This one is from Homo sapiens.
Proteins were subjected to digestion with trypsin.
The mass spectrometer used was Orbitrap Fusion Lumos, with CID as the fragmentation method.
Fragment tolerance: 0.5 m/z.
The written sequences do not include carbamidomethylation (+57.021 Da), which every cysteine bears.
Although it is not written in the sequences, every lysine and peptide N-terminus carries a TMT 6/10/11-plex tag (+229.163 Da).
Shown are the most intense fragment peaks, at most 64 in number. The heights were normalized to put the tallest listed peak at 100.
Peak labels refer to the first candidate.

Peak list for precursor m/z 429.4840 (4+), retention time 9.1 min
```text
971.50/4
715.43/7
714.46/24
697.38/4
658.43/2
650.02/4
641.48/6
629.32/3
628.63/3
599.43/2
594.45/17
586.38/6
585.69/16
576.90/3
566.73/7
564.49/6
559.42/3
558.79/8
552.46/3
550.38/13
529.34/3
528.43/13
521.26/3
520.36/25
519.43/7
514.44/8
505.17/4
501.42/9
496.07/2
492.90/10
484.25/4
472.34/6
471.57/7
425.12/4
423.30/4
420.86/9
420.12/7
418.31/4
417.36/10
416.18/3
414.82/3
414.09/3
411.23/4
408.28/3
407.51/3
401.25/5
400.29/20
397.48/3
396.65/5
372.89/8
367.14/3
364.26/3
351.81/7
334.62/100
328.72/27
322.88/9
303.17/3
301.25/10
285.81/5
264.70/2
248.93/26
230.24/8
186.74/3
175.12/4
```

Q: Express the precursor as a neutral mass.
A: 1713.907 Da; that is (m/z − 1.00728) times 4.

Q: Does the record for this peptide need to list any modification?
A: No, none.

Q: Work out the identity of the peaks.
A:
175.12: y1
303.17: y2
501.42: y7 2+
334.62: y7 3+
558.79: y8 2+
594.45: y9 2+
658.43: y10 2+
301.25: b1
400.29: b2
528.43: b3
599.43: b4
714.46: b5
971.50: b7
564.49: b8 2+
514.44: b11 3+
372.89: y5 2+ or y8 3+
401.25: b2 iso1
529.34: b3 iso1
715.43: b5 iso1

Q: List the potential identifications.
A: AVQADQERERQR (confident, 99%)